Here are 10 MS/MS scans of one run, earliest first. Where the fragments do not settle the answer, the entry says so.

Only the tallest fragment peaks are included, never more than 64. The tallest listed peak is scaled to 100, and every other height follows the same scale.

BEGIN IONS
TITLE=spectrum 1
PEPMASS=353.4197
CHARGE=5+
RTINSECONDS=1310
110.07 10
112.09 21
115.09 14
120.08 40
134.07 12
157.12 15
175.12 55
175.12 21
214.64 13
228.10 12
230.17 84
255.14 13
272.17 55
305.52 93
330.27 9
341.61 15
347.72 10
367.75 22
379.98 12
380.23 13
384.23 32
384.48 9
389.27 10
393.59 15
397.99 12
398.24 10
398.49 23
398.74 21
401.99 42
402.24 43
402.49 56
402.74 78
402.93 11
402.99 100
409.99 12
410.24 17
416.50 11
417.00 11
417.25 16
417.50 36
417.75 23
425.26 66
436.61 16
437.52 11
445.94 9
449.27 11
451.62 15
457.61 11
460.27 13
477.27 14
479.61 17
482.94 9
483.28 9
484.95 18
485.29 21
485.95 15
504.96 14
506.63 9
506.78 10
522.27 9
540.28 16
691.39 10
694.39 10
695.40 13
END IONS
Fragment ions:
- 175.12: y(1)+
- 272.17: y(2)+
- 214.64: y(3)++
- 305.52: y(5)+++
- 367.75: b(2)++
- 425.26: b(3)++
- 402.93: b(4)+++
- 445.94: b(5)+++
- 255.14: y(2)-NH3+
- 540.28: y(4)-NH3+
- 449.27: y(5)-NH3++
- 506.78: y(6)-NH3++
- 112.09: imm R-NH3
- 120.08: imm F
- 230.17: intact tag
Best hit: (tmt)-FK(tmt)DK(tmt)ERPR
ID confidence: medium, 65%
Lower-ranked matches: something unlisted, very low, 35%
Precursor neutral mass: 1762.062 Da

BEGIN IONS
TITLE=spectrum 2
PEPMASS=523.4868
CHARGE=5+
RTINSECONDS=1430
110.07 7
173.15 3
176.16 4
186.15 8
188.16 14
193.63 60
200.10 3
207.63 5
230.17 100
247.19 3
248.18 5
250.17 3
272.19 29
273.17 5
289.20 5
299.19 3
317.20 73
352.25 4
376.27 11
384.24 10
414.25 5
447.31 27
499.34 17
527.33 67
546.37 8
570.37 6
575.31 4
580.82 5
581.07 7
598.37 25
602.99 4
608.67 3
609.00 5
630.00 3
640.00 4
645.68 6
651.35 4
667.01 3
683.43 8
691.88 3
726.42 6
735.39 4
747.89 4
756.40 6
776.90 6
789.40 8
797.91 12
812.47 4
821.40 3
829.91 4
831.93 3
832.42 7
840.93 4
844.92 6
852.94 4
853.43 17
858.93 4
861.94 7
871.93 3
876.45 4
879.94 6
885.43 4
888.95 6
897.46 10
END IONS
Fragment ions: -
Best hit: unassigned
Precursor neutral mass: 2612.398 Da

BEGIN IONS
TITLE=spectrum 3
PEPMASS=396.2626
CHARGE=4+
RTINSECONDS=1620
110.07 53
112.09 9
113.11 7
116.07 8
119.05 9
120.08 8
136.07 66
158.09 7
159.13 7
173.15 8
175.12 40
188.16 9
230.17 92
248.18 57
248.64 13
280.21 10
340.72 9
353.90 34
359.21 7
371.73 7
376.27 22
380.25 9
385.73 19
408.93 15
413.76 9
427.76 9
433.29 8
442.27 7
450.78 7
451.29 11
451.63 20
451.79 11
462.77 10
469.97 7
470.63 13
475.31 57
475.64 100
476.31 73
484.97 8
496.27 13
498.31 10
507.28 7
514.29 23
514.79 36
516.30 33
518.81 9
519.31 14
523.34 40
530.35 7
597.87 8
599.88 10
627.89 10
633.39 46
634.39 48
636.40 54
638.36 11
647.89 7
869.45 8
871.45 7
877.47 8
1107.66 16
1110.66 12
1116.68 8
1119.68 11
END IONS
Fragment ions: -
Best hit: no reliable match
Precursor neutral mass: 1581.021 Da

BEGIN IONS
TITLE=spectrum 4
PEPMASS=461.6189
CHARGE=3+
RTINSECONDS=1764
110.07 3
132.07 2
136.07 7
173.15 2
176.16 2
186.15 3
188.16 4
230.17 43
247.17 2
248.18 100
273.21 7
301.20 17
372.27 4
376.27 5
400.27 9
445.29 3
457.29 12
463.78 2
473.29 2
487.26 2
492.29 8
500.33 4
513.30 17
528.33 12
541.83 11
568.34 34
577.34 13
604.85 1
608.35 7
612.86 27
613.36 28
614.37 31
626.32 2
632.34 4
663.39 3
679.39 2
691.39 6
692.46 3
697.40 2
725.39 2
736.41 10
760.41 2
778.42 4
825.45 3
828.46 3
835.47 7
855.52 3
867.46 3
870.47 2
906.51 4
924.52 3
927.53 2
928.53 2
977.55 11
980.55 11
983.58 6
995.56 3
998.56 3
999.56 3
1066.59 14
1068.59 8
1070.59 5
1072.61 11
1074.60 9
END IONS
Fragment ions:
- 376.27: y(1)+
- 463.78: y(6)++
- 983.58: y(7)+
- 492.29: y(7)++
- 541.83: y(8)++
- 301.20: b(1)+
- 400.27: b(2)+
- 457.29: b(3)+
- 273.21: a(1)+
- 372.27: a(2)+
- 110.07: imm H
- 230.17: intact tag
Best hit: (tmt)-AVGRGLSHK(tmt)
ID confidence: very low, 35%
Lower-ranked matches: something unlisted, medium, 65%
Precursor neutral mass: 1381.835 Da

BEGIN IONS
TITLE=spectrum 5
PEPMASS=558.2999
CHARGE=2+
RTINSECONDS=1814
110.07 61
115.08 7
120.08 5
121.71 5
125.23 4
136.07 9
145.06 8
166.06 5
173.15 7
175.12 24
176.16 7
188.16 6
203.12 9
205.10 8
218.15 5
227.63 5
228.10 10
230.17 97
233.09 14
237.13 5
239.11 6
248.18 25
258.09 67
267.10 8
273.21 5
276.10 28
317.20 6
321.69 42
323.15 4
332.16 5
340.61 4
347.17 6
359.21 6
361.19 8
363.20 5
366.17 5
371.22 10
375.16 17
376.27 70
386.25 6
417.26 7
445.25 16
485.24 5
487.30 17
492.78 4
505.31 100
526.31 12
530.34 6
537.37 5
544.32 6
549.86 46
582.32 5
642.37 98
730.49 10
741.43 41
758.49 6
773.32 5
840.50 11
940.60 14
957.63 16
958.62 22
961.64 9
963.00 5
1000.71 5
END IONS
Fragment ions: -
Best hit: no confident match
Precursor neutral mass: 1114.585 Da

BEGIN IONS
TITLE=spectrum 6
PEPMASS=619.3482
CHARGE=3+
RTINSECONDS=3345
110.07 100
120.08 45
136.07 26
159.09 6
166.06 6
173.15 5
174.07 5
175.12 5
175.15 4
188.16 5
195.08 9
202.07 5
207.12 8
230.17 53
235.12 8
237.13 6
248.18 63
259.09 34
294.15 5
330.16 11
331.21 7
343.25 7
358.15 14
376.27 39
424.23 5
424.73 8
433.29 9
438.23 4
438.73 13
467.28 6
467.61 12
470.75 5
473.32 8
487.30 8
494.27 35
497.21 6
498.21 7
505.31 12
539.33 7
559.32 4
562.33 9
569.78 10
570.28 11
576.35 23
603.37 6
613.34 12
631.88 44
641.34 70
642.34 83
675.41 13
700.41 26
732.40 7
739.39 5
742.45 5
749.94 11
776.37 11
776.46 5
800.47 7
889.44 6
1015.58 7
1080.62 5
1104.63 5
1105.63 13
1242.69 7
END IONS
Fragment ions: -
Best hit: unknown
Precursor neutral mass: 1855.023 Da

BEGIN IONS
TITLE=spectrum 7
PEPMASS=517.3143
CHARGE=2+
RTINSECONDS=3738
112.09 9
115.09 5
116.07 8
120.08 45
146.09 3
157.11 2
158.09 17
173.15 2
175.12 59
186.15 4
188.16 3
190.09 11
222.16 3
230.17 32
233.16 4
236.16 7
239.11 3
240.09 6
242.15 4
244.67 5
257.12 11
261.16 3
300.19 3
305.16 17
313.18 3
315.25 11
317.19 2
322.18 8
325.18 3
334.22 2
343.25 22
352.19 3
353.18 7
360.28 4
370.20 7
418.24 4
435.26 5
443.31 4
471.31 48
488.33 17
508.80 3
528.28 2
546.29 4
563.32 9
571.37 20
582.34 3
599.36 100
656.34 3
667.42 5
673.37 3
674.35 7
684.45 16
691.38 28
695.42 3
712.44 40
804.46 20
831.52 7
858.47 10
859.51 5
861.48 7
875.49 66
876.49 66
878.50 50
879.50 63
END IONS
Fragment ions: -
Best hit: no confident match
Precursor neutral mass: 1032.614 Da

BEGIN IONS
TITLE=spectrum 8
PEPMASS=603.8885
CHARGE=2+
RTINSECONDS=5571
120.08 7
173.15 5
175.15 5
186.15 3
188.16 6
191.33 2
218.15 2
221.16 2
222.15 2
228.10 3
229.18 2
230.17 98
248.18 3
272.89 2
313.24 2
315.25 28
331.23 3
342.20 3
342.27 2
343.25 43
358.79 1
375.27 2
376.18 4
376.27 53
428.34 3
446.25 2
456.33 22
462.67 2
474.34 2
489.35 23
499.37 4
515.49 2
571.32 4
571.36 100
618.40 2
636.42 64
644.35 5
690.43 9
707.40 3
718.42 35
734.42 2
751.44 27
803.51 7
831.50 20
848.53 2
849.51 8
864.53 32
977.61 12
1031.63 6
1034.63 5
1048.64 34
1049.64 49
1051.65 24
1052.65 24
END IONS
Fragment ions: -
Best hit: no peptide assigned
Precursor neutral mass: 1205.762 Da

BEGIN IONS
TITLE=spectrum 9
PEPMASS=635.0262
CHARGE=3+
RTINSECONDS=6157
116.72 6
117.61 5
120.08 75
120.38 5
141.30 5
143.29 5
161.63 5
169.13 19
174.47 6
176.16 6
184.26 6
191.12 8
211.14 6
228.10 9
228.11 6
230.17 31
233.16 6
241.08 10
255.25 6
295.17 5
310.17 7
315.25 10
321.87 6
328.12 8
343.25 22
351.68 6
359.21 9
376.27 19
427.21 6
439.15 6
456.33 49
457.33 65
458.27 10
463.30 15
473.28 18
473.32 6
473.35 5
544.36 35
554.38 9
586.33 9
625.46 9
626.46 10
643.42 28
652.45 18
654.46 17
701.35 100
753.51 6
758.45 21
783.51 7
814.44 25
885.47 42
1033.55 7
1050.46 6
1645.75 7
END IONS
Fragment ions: -
Best hit: unknown
Precursor neutral mass: 1902.057 Da

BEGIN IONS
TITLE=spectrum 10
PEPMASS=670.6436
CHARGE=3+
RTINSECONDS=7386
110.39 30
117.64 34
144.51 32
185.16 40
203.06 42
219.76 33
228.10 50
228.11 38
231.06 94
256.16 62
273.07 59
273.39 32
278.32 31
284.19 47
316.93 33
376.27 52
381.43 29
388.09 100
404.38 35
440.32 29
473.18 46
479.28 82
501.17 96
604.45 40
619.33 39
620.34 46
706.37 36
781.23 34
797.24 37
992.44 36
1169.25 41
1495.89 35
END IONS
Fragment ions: -
Best hit: unknown
Precursor neutral mass: 2008.909 Da

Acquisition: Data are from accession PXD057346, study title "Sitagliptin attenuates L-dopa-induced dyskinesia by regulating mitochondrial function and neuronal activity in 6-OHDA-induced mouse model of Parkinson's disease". Biological source: Mus musculus. Conditions of this sample: run type: fraction series; material: striatum; mixed conditions: vehicle + L-dopa and sitagliptin + L-dopa; fraction: fraction 01. Digestion of the proteins employed trypsin. Data were collected with HCD fragmentation on Orbitrap Exploris 240.